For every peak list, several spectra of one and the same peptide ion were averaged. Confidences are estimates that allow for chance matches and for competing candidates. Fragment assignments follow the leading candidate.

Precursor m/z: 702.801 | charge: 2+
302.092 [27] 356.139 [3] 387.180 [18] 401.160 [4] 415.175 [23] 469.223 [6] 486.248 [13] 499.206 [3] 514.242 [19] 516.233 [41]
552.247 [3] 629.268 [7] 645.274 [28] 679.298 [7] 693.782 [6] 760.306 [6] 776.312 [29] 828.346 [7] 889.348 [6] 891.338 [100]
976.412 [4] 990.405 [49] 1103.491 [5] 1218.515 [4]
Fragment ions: {"302.09": "b3", "356.14": "EPE internal", "387.18": "a4", "415.18": "b4", "486.25": "a5", "499.21": "y4-NH3", "514.24": "b5", "516.23": "y4", "552.25": "y9++", "629.27": "b6", "645.27": "y5", "693.78": "parent-H2O++", "760.31": "b7", "776.31": "y6", "889.35": "b8", "891.34": "y7", "990.41": "y8", "1103.49": "y9", "1218.52": "y10"}
Call: GEDLVDMEPEDR - secure, 99%
Modifications: none
Formula: C56H89N15O25S
Calculated monoisotopic mass: 1403.5875 Da
Intensity explained: 93%
Cleavages seen: 7 of 11

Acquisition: This sample is of Zea mays origin. Peptides were fragmented with CID.